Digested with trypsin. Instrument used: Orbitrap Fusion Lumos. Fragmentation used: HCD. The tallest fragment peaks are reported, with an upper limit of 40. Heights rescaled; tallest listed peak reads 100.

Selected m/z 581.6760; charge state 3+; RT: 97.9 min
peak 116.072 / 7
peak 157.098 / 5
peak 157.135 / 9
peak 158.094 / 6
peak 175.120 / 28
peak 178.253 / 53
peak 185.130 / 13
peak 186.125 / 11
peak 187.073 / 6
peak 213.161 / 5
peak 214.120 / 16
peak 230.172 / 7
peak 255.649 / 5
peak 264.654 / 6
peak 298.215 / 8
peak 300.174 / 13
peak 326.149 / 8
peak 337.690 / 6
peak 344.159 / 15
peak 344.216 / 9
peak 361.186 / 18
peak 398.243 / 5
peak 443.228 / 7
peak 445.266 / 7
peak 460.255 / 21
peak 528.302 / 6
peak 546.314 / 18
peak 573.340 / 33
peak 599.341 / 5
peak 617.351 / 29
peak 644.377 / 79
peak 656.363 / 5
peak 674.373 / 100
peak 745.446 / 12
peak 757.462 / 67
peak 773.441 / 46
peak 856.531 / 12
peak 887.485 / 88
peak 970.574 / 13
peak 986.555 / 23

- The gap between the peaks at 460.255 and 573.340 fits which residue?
  The step is 113.085; leucine or isoleucine (L/I) has residue mass 113.084 and matches it.

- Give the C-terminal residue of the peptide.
  Arginine [R].

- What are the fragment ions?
  b5 674.373; b7 887.485; y6 644.377; y7 757.462; b6 773.441; y5 573.340; b4 617.351; y1 175.120; b8 986.555; y4 460.255; y3 361.186; b3 546.314; int(VN) 214.120; y3-NH3 344.159; int(IA) 185.130; y9 970.574; y8 856.531; a6 745.446; int(VN-CO) 186.125; b1 344.216; int(IA-CO) 157.135; int(IAL) 298.215; y4-NH3 443.228; tag ion 230.172; b2 445.266; b3-H2O 528.302; y1-NH3 158.094; int(GE) 187.073; b5-H2O 656.363; int(GV) 157.098; b4-H2O 599.341; int(VI) 213.161; int(NVIA) 398.243

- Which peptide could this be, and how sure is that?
  [TMT6plex]-NTTAGVNVIALVGER, 99%

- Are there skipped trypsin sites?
  There are none.